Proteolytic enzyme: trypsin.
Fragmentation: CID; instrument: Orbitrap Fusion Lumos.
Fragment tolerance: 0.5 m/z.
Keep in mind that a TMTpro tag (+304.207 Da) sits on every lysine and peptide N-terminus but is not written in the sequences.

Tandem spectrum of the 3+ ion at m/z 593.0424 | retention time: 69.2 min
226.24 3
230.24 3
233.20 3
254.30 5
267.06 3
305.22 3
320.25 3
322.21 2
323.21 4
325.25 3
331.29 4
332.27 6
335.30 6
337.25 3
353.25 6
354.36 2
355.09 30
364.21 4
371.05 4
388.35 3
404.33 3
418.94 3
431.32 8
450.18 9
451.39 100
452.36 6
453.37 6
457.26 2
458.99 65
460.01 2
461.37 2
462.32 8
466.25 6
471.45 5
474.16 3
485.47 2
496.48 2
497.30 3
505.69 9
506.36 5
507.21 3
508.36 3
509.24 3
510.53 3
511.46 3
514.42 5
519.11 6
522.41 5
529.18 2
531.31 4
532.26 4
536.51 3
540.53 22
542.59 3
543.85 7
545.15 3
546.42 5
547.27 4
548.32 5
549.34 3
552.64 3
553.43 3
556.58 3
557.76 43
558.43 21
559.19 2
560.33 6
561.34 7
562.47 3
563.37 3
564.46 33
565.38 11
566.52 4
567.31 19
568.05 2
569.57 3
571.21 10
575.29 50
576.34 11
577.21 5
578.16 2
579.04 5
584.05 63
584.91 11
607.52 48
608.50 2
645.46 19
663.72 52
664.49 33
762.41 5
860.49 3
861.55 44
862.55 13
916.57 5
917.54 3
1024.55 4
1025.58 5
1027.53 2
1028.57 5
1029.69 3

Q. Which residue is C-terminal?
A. K, that is, lysine.

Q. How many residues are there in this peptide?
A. 12 residues.

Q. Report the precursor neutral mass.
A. Mass (neutral) 1776.105 Da, computed as (m/z − 1.00728) × 3.

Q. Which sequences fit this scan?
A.
1. TTPTGVPGVVLK - 0.98

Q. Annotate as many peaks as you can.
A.
m/z 451.39: y1
m/z 458.99: y6^2
m/z 663.72: y3
m/z 607.52: b10^2
m/z 861.55: b6
m/z 557.76: b9^2
m/z 564.46: y2
m/z 645.46: y3-H2O
m/z 862.55: b6 isotope
m/z 565.38: y2 isotope
m/z 431.32: b6^2
m/z 452.36: y1 isotope
m/z 916.57: y6
m/z 917.54: y6 isotope

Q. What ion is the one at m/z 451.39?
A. The peak at m/z 451.39 comes from y1, that is, the last residue (K), charge 1+.

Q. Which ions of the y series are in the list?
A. y1, y2, y3 and y6.